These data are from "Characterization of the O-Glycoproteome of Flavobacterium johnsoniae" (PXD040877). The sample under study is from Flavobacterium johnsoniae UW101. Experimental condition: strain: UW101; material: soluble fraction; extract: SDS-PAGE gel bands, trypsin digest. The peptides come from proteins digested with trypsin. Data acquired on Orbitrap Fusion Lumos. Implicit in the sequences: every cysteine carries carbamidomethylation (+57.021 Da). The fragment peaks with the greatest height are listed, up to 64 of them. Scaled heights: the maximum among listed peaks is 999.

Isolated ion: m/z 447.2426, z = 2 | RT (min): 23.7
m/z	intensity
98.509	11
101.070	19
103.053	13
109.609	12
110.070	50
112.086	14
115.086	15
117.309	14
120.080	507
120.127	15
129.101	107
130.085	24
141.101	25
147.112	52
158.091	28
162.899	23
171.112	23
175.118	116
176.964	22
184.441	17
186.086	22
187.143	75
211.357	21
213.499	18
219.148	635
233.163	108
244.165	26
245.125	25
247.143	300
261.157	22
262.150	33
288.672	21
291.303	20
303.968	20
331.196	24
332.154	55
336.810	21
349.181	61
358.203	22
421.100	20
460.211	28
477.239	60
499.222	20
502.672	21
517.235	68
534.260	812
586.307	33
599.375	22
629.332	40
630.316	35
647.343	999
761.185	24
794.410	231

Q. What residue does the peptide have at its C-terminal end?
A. R, arginine.

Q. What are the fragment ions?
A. Imm-Q 101.070, Imm-R-NH3 112.086, Imm-F 120.080, y1-NH3 158.091, internal-IG 171.112, y1 175.118, internal-GQ 186.086, a2 219.148, internal-FI-CO 233.163, y2-NH3 245.125, b2 247.143, internal-FI 261.157, y2 262.150, y3-NH3 332.154, y3 349.181, y4-NH3 460.211, y4 477.239, y5-NH3 517.235, y5 534.260, y6-H2O 629.332, y6-NH3 630.316, y6 647.343, y7 794.410

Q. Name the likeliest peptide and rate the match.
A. VFIGQSSR, probability 0.99